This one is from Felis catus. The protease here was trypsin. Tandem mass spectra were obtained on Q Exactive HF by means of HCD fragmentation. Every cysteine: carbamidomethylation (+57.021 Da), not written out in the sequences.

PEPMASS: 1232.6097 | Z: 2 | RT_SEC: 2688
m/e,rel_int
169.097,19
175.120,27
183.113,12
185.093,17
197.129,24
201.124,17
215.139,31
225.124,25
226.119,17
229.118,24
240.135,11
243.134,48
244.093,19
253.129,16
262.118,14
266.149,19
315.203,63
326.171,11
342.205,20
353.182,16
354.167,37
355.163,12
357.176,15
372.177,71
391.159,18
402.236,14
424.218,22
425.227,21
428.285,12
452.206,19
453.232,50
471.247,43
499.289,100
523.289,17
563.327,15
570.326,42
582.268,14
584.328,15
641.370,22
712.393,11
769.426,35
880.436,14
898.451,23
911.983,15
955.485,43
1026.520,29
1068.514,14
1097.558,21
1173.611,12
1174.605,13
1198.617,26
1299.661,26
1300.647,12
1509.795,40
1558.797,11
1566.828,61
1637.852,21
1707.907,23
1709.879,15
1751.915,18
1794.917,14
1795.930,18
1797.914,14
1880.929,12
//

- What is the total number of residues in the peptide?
  Number of residues: 26.

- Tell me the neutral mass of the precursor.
  M = (m/z − 1.00728) × 2 = 2463.205 Da.

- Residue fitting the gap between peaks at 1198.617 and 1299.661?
  Gap: 101.044 | Match: threonine (T) | Residue mass: 101.048

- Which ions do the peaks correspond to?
  315.20 is y(3), 402.24 is y(4), 499.29 is y(5), 570.33 is y(6), 641.37 is y(7), 712.39 is y(8), 769.43 is y(9), 1026.52 is y(12), 1097.56 is y(13), 1198.62 is y(14), 1299.66 is y(15), 1637.85 is y(19), 1751.92 is y(20), 1880.93 is y(21), 243.13 is b(2), 372.18 is b(3), 471.25 is b(4), 584.33 is b(5), 898.45 is b(8), 955.49 is b(9), 1509.80 is b(15), 1566.83 is b(16), 201.12 is y(2)-NH3, 225.12 is b(2)-H2O, 354.17 is b(3)-H2O, 453.23 is b(4)-H2O, 880.44 is b(8)-H2O, 215.14 is a(2), 169.10 is internal AP, 185.09 is internal PS, 226.12 is internal AGP, 229.12 is internal EV, 240.14 is internal AAP, 244.09 is internal EN, 342.21 is internal IEV, 353.18 is internal APSP, 357.18 is internal LEN

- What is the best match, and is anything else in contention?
  EIEVLENAGPLTTAAGEGAAAPSPAK
Assignment confidence: 0.90
Other contenders: none close